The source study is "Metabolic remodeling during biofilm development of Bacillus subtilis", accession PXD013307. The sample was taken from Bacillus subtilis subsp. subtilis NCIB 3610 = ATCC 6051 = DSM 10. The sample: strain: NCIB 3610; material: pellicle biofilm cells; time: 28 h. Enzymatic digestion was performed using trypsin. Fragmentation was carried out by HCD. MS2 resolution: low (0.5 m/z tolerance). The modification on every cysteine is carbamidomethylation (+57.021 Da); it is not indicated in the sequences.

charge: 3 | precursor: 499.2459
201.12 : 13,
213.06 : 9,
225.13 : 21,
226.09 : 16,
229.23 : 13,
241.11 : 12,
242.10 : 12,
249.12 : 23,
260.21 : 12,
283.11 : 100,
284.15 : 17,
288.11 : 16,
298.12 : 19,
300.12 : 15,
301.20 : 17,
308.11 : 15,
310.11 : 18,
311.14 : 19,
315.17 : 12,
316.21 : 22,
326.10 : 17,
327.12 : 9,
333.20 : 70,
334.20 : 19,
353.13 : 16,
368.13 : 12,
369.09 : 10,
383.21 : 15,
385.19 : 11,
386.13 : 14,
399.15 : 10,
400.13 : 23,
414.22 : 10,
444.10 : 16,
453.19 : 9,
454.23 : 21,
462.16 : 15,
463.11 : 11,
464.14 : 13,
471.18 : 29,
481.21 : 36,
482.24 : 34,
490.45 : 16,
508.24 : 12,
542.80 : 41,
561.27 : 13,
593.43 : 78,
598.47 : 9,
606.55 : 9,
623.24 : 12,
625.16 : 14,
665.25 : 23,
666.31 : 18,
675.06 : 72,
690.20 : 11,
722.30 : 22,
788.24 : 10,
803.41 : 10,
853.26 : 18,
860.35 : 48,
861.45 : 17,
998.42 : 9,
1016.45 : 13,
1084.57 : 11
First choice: FYTSHGLEVEWK, near certain, 99%
Monoisotopic mass: 1494.7143 Da | Source protein: Putative prophage capsid protein XkdG (xkdG, P54327) | Residues: 195-206
Peaks accounted for: 283.11 = a2; 311.14 = b2; 315.17 = y2-H2O; 316.21 = y2-NH3; 333.20 = y2; 462.16 = y3; 481.21 = b4-H2O; 542.80 = y9++; 561.27 = y4; 593.43 = y10++; 675.06 = y11++; 690.20 = y5; 803.41 = y6; 860.35 = y7; 861.45 = y7 13C; 1084.57 = y9